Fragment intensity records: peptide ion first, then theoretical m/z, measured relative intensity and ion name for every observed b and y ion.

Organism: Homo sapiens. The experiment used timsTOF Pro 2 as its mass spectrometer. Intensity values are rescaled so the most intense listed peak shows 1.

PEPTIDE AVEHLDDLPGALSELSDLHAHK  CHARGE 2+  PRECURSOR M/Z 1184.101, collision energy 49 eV
355.209(0.50) (y3)
550.298(0.70) (b5)
780.352(0.48) (b7)
893.436(1.00) (b8)
1118.548(0.90) (b11)
1474.765(0.40) (y14)

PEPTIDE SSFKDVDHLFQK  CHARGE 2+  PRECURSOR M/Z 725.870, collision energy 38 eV
275.171(0.53) (y2)
422.240(1.00) (y3)
535.324(0.92) (y4)
565.262(0.61) (b5)
664.330(0.41) (b6)
672.383(0.17) (y5)
779.357(0.44) (b7)
787.410(0.95) (y6)
886.478(0.17) (y7)
916.416(0.42) (b8)
1001.505(0.86) (y8)
1029.500(0.20) (b9)
1129.600(0.64) (y9)
1304.627(0.39) (b11)

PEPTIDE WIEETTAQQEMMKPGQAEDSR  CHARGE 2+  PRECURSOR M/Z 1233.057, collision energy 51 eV
377.178(0.76) (y3)
859.390(0.70) (y8)
987.485(0.59) (y9)
1347.589(1.00) (b11)
1606.724(0.30) (b13)
1634.726(0.32) (y14)

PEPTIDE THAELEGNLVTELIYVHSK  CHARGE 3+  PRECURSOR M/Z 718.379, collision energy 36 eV
310.151(0.87) (b3)
369.674(0.46) (b7^2+)
371.204(0.57) (y3)
373.713(0.54) (y6^2+)
426.696(0.75) (b8^2+)
439.194(0.63) (b4)
470.272(0.40) (y4)
483.238(0.11) (b9^2+)
532.772(0.29) (b10^2+)
545.301(0.68) (y9^2+)
552.278(0.13) (b5)
583.296(0.96) (b11^2+)
633.336(0.32) (y5)
681.320(0.12) (b6)
704.359(0.60) (b13^2+)
738.342(0.29) (b7)
746.420(0.46) (y6)
852.385(0.60) (b8)
859.504(1.00) (y7)
965.469(0.25) (b9)
988.546(0.64) (y8)
1064.537(0.52) (b10)
1089.594(0.83) (y9)
1165.585(0.29) (b11)
1188.662(0.11) (y10)
1294.627(0.25) (b12)

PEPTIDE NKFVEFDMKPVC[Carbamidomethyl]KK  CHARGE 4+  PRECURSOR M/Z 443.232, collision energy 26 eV
243.145(0.71) (b2)
390.214(0.38) (b3)
435.238(0.53) (y3)
489.282(0.62) (b4)
503.265(0.97) (y8^2+)
576.799(0.36) (y9^2+)
631.360(1.00) (y5)
759.455(0.15) (y6)
1005.522(0.35) (y8)

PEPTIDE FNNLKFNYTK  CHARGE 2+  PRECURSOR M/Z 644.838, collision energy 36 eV
376.162(1.00) (b3)
489.246(0.38) (b4)
525.267(0.24) (y4)
672.335(0.50) (y5)
800.430(0.56) (y6)
913.514(0.50) (y7)

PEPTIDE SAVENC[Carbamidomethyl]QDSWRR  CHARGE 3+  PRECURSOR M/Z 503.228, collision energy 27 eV
258.145(0.17) (b3)
302.669(0.31) (y4^2+)
424.212(0.28) (y6^2+)
504.227(0.25) (y7^2+)
561.249(0.53) (y8^2+)
604.331(0.35) (y4)
625.770(1.00) (y9^2+)
675.304(0.43) (y10^2+)
710.823(0.72) (y11^2+)
719.358(0.30) (y5)
1007.448(0.13) (y7)
1121.490(0.32) (y8)

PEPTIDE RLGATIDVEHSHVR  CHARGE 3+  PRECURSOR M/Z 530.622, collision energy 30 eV
318.172(0.35) (y5^2+)
398.251(0.34) (b4)
411.246(0.61) (y3)
432.228(0.66) (y7^2+)
498.278(1.00) (y4)
499.299(0.78) (b5)
590.309(0.31) (b11^2+)
612.383(0.24) (b6)
635.337(0.60) (y5)
658.839(0.20) (b12^2+)
660.836(0.08) (y12^2+)
717.378(0.18) (y13^2+)
727.410(0.93) (b7)
764.380(0.21) (y6)
826.478(0.50) (b8)
863.448(0.08) (y7)
955.521(0.31) (b9)
978.475(0.16) (y8)

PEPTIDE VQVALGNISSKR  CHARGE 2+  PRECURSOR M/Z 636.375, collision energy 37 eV
228.134(0.40) (b2)
327.203(0.53) (b3)
390.246(0.19) (y3)
398.240(0.61) (b4)
477.278(0.70) (y4)
511.324(0.09) (b5)
568.345(0.36) (b6)
590.362(0.27) (y5)
704.405(0.25) (y6)
761.426(0.63) (y7)
874.510(0.75) (y8)
945.548(0.71) (y9)
1044.616(1.00) (y10)
1172.675(0.04) (y11)

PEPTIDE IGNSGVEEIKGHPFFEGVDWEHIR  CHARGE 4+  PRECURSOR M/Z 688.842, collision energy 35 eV
285.156(0.48) (b3)
425.262(1.00) (y3)
428.209(0.45) (y6^2+)
477.743(0.51) (y7^2+)
506.254(0.80) (y8^2+)
528.278(0.87) (b6)
554.305(0.15) (y4)
611.315(0.59) (b12^2+)
644.309(0.59) (y10^2+)
717.844(0.13) (y11^2+)
740.384(0.63) (y5)
766.370(0.62) (y12^2+)
786.363(0.26) (b8)
855.411(0.63) (y6)
899.942(0.72) (b17^2+)
927.458(0.56) (y15^2+)
949.476(0.28) (b18^2+)
954.479(0.50) (y7)
984.000(0.29) (y16^2+)
1011.501(0.30) (y8)
1048.521(0.32) (y17^2+)
1113.042(0.56) (y18^2+)
1140.543(0.12) (y9)
1221.622(0.12) (b12)
1287.612(0.68) (y10)
1289.622(0.16) (b23^2+)
1434.680(0.33) (y11)
1531.733(0.59) (y12)